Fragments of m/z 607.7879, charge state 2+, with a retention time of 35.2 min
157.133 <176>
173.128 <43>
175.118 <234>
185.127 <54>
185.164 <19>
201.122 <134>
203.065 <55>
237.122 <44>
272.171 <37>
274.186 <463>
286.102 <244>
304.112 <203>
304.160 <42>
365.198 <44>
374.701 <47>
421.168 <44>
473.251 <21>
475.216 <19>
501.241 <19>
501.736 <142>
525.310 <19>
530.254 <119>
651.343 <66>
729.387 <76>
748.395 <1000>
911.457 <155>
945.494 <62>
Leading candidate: SDTYPYVDVR
Chance of being right: 99%
Chemical formula: C54H79N13O19; Mass error: -0.2 ppm; Matched intensity: 69%; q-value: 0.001; Residues the ladder does not order: S1-D2, Y6-D8
What each peak is: 175.118 y1 | 274.186 y2 | 651.343 y5 | 748.395 y6 | 374.701 y6(2+) | 911.457 y7 | 203.065 b2 | 304.112 b3 | 286.102 b3-18 | 475.216 internal PYVD

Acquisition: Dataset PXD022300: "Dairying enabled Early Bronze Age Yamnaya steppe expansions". Sample details: organism: Homo sapiens; material: dental calculus (ancient). Digest: trypsin. The mass spectrometer used for acquisition was Q Exactive HF.